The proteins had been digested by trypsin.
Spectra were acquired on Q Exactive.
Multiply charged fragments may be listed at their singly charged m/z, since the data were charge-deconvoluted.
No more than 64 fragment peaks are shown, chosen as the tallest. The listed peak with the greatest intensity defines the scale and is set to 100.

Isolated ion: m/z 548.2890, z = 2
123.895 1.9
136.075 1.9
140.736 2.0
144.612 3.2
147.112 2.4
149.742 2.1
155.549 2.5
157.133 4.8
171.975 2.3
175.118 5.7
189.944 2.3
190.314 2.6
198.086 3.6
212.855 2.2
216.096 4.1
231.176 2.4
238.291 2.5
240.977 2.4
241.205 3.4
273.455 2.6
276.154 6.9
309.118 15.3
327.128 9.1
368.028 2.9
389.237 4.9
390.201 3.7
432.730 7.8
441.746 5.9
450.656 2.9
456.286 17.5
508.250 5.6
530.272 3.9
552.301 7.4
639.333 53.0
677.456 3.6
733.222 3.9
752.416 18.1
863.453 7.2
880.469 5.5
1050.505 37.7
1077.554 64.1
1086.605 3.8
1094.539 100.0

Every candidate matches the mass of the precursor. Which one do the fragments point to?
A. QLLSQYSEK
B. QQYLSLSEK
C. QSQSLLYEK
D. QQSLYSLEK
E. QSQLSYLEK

E (QSQLSYLEK).

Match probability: 99%
Fragment ions: y1 147.112, y2 276.154, y3 389.237, y4 552.301, y5 639.333, y6 752.416, y7 880.469, b2 216.096, y7-NH3 863.453, b2-H2O 198.086, b3-NH3 327.128, Y immonium 136.075